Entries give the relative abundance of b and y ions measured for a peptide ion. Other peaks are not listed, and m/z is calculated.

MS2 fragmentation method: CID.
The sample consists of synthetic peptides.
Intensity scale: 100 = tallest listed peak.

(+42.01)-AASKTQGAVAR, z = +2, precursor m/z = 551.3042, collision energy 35
175.119  21 y1;
185.092  10 b2;
237.145  1 y5++;
246.156  5 y2;
272.124  13 b3;
301.174  3 y6++;
315.166  1 b6++;
343.677  4 b7++;
345.224  11 y3;
351.698  2 y7++;
379.196  3 b8++;
400.219  11 b4;
415.746  33 y8++;
416.262  13 y4;
459.262  30 y9++;
464.248  4 b10++;
473.283  28 y5;
494.780  55 y10++;
501.267  11 b5;
601.342  35 y6;
629.325  4 b6;
686.347  5 b7;
702.389  100 y7;
757.384  5 b8;
830.484  28 y8;
856.452  2 b9;
917.516  4 y9;
927.489  21 b10;
988.553  1 y10

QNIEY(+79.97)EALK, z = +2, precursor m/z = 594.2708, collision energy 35
243.109  10 b2;
260.197  5 y2;
331.234  7 y3;
356.193  6 b3;
416.678  1 y6++;
460.277  23 y4;
473.220  43 y7++;
485.235  2 b4;
530.242  2 y8++;
703.306  85 y5;
832.349  100 y6;
928.345  1 b7;
945.433  26 y7;
1041.429  2 b8;
1059.476  2 y8

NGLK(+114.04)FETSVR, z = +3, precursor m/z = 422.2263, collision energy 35
172.072  11 b2;
175.119  19 y1;
181.113  1 y3++;
231.637  16 y4++;
264.150  6 b4++;
274.187  13 y2;
285.156  49 b3;
296.158  6 y5++;
337.685  16 b5++;
361.219  89 y3;
369.693  52 y6++;
402.206  70 b6++;
452.730  20 b7++;
462.267  100 y4;
490.762  65 y7++;
496.246  10 b8++;
527.294  18 b4;
545.780  2 b9++;
547.304  34 y8++;
575.814  34 y9++;
591.310  18 y5;
674.362  10 b5;
738.378  25 y6;
803.405  5 b6

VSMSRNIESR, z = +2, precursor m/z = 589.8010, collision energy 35
175.119  2 y1;
262.151  58 y2;
391.194  3 y3;
431.230  2 y7++;
496.751  2 y8++;
504.278  3 y4;
540.267  4 y9++;
561.281  6 b5;
618.321  8 y5;
675.324  3 b6;
788.408  6 b7;
917.451  100 b8;
1004.483  8 b9

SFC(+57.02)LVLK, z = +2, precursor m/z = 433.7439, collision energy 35
147.113  5 y1;
235.108  26 b2;
260.197  8 y2;
316.694  2 y5++;
359.265  4 y3;
390.228  9 y6++;
395.138  5 b3;
472.349  10 y4;
508.222  3 b4;
607.291  7 b5;
632.380  100 y5;
720.375  6 b6

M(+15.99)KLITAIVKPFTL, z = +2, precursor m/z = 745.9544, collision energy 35
233.150  3 y2;
276.138  18 b2;
380.218  1 y3;
389.222  49 b3;
409.263  7 y7++;
477.271  60 y4;
495.305  1 y9++;
502.306  57 b4;
507.823  1 b9++;
551.847  6 y10++;
556.349  12 b10++;
603.353  24 b5;
605.366  88 y5;
608.389  4 y11++;
629.883  31 b11++;
672.437  16 y12++;
674.391  50 b6;
680.407  69 b12++;
704.434  74 y6;
787.475  56 b7;
817.518  49 y7;
886.543  84 b8;
888.555  56 y8;
989.603  100 y9;
1014.638  60 b9;
1102.687  78 y10;
1215.771  38 y11;
1258.759  3 b11

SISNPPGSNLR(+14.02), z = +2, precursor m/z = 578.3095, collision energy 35
189.135  3 y1;
201.123  10 b2;
288.155  2 b3;
302.219  3 y2;
329.188  2 y6++;
377.714  78 y7++;
402.198  17 b4;
416.262  7 y3;
434.735  11 y8++;
478.251  38 y9++;
499.251  6 b5;
503.294  5 y4;
534.793  2 y10++;
560.315  25 y5;
657.368  22 y6;
740.357  2 b8;
754.421  100 y7;
854.400  1 b9;
868.464  6 y8;
955.496  12 y9;
967.484  2 b10